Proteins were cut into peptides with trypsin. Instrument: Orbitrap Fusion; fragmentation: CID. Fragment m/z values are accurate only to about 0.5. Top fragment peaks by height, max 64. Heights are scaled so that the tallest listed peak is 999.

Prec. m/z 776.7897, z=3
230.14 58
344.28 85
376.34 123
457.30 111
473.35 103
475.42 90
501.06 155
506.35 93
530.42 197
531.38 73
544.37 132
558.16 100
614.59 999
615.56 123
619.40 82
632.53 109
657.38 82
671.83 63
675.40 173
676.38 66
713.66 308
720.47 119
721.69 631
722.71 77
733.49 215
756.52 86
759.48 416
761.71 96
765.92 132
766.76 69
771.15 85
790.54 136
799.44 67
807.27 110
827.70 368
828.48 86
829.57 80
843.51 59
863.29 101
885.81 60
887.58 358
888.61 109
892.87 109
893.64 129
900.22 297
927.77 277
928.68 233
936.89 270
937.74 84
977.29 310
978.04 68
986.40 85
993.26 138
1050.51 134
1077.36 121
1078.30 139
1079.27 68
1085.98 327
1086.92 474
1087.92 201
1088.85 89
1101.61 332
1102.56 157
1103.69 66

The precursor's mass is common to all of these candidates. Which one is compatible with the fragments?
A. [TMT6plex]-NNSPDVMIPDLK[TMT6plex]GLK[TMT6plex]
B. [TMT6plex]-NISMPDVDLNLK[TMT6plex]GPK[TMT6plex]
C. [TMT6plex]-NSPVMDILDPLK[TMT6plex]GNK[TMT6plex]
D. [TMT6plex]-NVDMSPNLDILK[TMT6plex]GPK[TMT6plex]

B, [TMT6plex]-NISMPDVDLNLK[TMT6plex]GPK[TMT6plex]. Totals of matched b and y ions: 7 for A, 22 for B, 8 for C and 14 for D.

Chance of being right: 99%
Marked peaks: 344.28 b1; 376.34 y1; 457.30 b2; 473.35 y2; 501.06 y5^2; 530.42 y3; 531.38 y3+i; 544.37 b3; 558.16 y6^2; 614.59 y7^2; 657.38 b4-18; 671.83 y8^2; 675.40 b4; 676.38 b4+i; 721.69 y9^2 or b11^2; 771.15 p-18^3; 827.70 y11^2; 887.58 y4 or b6; 900.22 b12^2; 927.77 y13-18^2; 936.89 y13^2; 977.29 b14^2; 993.26 y14^2; 1101.61 b8; 1102.56 b8+i